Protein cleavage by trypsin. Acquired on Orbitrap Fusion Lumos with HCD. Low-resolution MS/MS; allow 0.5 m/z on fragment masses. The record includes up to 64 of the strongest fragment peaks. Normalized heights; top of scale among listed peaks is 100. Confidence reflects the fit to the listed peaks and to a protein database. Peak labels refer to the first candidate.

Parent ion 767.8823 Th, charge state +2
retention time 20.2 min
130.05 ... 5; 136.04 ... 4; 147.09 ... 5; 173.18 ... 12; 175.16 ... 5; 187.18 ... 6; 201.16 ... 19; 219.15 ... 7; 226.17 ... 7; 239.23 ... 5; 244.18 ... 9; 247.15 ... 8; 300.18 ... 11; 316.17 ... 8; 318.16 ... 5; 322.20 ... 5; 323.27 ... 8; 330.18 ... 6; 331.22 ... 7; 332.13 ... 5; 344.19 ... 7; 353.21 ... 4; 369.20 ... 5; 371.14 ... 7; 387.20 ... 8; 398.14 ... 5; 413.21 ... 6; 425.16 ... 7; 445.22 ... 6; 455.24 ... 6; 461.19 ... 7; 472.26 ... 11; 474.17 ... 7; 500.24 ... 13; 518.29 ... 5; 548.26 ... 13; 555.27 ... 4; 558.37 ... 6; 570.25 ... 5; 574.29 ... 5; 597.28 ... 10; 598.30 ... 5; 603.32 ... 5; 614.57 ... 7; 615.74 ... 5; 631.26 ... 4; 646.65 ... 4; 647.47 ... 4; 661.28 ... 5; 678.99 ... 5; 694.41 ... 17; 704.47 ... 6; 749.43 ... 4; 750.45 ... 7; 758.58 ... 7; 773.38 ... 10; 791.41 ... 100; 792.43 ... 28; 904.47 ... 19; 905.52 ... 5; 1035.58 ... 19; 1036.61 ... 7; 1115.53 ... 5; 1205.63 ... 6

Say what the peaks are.
  791.41 y7
  792.43 y7 M+1
  201.16 b2
  904.47 y8
  1035.58 y9
  694.41 y6
  500.24 b5
  173.18 a2
  472.26 a5
  773.38 y7-H2O
  597.28 y5
  244.18 y2
  387.20 b4
  331.22 y3
  1036.61 y9 M+1
  226.17 y2-H2O
  330.18 b3
  1205.63 y11
  147.09 y1
  130.05 y1-NH3
  518.29 y9++
  905.52 y8 M+1
  369.20 b4-H2O
  598.30 y5 M+1
  631.26 b6

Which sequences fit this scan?
AEEGLMLPPHESPK, probability 99%

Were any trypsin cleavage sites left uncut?
Zero missed sites.

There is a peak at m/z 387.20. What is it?
The ion b4 accounts for m/z 387.20: the first 4 residues (AEEG), charge 1+.

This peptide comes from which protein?
Isoform Alpha of Nectin-2 (Nectin2, P32507-2), residues 435 to 448 (not unique: other genes encoding it, 2).

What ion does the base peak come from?
m/z: 791.41 | Ion: y7 | Description: the last 7 residues (PPHESPK), charge 1+